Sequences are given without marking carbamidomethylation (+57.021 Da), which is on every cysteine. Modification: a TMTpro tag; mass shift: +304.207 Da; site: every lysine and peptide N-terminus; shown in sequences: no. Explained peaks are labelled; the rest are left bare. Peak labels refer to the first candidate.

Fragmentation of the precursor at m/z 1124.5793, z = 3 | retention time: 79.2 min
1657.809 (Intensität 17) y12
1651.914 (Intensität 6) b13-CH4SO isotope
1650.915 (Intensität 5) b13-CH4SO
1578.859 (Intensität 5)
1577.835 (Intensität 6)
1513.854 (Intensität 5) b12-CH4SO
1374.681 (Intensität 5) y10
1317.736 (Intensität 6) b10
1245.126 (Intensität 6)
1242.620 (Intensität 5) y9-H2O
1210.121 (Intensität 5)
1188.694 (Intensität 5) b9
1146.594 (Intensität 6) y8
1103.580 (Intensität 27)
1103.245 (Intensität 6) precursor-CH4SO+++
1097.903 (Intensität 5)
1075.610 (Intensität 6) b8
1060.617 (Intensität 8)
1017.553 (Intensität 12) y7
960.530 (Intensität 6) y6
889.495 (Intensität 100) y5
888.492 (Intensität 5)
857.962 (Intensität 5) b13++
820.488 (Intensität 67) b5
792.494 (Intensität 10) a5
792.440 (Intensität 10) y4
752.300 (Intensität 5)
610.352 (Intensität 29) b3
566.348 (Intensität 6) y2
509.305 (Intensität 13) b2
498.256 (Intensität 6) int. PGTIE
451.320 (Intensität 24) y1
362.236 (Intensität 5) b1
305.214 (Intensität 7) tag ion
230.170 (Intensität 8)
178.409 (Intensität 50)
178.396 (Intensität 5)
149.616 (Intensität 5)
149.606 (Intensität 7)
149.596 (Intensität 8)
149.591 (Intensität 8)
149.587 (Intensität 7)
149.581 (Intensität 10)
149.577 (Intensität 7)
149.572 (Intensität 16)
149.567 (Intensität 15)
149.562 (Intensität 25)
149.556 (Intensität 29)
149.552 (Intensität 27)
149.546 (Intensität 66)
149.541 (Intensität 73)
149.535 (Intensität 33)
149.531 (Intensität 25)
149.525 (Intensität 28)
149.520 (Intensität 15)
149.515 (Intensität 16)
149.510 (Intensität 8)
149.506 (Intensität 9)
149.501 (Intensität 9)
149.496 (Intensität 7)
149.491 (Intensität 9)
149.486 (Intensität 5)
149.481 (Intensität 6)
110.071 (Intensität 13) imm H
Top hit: GFTPIPGTIEM(ox)LHPWNNEGAPPEDK (99%)
Formula: C140[13C]14H233N33[15N]4O45S | Mass error: +0.2 ppm | Share of listed intensity explained: 39% | Bonds covered: 16 of 24 | Organism: Homo sapiens | Neutral mass: 3370.716 Da | Order not shown by the fragments: P4-I5, P6-T8, M11-H13, P14-W15, P22-E23

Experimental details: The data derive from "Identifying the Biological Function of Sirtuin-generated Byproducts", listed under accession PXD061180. The biological source of the sample is Homo sapiens. Experimental condition: strain: HCT116; material: cell lysate; extract: soluble fraction after 48-58 °C heat gradient; multiplexed treatments: water control, O-acetyl-ADP-ribose, ADP-ribose, nicotinamide, NAD, AMP (1 mM each). Proteins were subjected to digestion with trypsin. Data were collected with HCD fragmentation on Orbitrap Fusion Lumos.